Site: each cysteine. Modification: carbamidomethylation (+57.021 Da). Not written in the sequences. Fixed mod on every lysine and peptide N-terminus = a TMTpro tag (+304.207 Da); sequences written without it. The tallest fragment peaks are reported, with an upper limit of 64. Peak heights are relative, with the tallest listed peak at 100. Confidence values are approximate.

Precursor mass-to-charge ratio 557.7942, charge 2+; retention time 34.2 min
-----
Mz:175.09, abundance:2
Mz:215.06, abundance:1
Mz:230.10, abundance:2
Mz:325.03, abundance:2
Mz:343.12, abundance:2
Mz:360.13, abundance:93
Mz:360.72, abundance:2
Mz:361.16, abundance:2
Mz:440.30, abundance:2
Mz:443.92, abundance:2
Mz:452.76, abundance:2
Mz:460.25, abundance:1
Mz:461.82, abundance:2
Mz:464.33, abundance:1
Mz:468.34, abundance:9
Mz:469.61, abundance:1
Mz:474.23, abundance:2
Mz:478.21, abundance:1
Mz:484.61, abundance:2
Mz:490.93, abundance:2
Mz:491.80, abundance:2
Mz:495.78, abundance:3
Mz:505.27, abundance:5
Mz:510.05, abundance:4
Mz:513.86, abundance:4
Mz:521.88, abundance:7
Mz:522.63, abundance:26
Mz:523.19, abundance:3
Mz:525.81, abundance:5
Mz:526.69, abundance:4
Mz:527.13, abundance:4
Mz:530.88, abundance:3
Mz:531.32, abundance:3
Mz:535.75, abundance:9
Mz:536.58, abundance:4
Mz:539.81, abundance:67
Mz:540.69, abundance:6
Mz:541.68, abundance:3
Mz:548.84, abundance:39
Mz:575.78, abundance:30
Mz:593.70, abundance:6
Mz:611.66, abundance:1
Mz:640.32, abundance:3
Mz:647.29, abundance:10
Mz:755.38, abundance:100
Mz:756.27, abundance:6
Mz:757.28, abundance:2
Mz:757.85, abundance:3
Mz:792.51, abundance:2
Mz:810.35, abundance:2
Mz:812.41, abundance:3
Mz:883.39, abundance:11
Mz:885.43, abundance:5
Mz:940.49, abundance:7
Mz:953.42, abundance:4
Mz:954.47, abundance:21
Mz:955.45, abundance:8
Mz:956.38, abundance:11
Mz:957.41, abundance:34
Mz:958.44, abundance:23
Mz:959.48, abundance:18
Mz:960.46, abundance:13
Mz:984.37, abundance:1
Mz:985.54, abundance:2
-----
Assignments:
y4	360.13
y7	647.29
b1	468.34
b3	640.32
b4	755.38
b5	812.41
b6	883.39
b7	940.49
a1	440.30
p-H2O^2	548.84
b4 isotope	756.27
Peptide candidates:
- YATDGAGR	0.99
PTMs: only the fixed ones
Mass error: -0.1 ppm
Intensity explained: 43%
Bonds covered: 6 of 7
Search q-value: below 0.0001
From protein: Probable M18 family aminopeptidase 2 (apeB, A0A291QBS8)
Protein's organism: Streptomyces formicae

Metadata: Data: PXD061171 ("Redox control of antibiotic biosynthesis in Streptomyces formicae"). Species of origin: Streptomyces formicae. Enzymatic digestion was performed using trypsin. Precursors were fragmented using CID; instrument: Orbitrap Eclipse. Expect fragment mass errors of up to 0.5 m/z.